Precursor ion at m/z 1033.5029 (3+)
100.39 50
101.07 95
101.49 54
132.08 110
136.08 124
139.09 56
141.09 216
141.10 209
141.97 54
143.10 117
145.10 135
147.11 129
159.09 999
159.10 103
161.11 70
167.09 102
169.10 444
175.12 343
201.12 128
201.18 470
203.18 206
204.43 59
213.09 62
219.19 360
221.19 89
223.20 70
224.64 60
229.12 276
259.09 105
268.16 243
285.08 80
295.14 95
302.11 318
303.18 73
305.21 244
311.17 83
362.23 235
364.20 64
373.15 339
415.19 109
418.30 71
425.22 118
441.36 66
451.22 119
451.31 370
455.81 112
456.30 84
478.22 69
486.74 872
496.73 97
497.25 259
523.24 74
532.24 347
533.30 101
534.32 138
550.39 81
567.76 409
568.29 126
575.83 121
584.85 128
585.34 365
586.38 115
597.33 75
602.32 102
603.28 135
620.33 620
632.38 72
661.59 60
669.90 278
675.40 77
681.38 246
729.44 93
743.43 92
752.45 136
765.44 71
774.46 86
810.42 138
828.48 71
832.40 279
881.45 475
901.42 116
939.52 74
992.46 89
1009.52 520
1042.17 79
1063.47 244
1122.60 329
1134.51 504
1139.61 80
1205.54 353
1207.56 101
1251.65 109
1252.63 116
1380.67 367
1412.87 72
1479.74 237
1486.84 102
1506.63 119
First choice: [iTRAQ8plex]-GGNSPDC[Carbamidomethyl]AAAWDVVEELQAELAHQRA
ID confidence: 80%
Other contenders: -
Neutral mass: 3097.487 Da
Labelled peaks: 101.07 = immonium Q; 159.09 = immonium W; 305.21 = tag ion; 362.23 = b1; 373.15 = int(AWD); 533.30 = b3; 602.32 = b4-H2O; 620.33 = b4; 832.40 = b6; 992.46 = b7; 1009.52 = y18-H2O++; 1063.47 = b8; 1134.51 = b9; 1205.54 = b10

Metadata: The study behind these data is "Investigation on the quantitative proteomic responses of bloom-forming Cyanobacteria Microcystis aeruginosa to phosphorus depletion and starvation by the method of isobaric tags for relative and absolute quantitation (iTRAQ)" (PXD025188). In terms of species, the sample is from Microcystis aeruginosa. The sample: strain: FACHB-905; material: cells; medium: BG-11 with varied phosphorus; time: 7 days; mixed conditions: phosphorus 5.4 mg/L (2 replicates), 0.054 mg/L (3 replicates), 0 mg/L (3 replicates); fraction: SCX fraction 9. The peptides come from proteins digested with trypsin. Measured on Q Exactive HF (HCD).